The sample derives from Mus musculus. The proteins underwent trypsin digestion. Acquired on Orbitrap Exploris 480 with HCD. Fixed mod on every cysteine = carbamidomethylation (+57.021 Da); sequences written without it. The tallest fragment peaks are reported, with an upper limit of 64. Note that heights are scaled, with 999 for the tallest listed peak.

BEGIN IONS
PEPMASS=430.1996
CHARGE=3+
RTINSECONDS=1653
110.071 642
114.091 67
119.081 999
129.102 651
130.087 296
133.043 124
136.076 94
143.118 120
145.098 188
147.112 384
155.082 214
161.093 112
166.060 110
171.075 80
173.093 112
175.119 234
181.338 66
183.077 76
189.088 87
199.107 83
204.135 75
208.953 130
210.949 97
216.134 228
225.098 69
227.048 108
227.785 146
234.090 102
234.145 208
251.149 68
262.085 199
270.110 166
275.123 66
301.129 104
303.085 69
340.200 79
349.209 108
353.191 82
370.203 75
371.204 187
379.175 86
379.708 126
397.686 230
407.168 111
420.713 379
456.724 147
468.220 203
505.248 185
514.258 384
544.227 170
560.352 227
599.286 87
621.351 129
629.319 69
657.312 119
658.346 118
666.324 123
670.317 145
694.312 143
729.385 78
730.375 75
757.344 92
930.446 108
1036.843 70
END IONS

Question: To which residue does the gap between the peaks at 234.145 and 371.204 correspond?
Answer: That is a gap of 137.059, so it matches histidine (H) (residue mass 137.059).

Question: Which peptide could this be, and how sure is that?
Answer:
* TCPGDHHLHSK: very strong

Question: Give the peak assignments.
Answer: immonium H at 110.071 | y1-H2O at 129.102 | y1-NH3 at 130.087 | immonium C(cam) at 133.043 | y1 at 147.112 | y2-H2O at 216.134 | a2 at 234.090 | y2 at 234.145 | b2 at 262.085 | internal-PGD at 270.110 | y3-H2O at 353.191 | y3 at 371.204 | y6^2 at 379.708 | internal-PGDH at 407.168 | y8-H2O^2 at 456.724 | y9-H2O^2 at 505.248 | y9^2 at 514.258 | internal-PGDHH at 544.227 | y5 at 621.351 | internal-PGDHHL at 657.312 | y8 at 930.446

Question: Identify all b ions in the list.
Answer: b2.

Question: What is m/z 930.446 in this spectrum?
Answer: Assignment for m/z 930.446: y8, i.e. the last 8 residues (GDHHLHSK), charge 1+.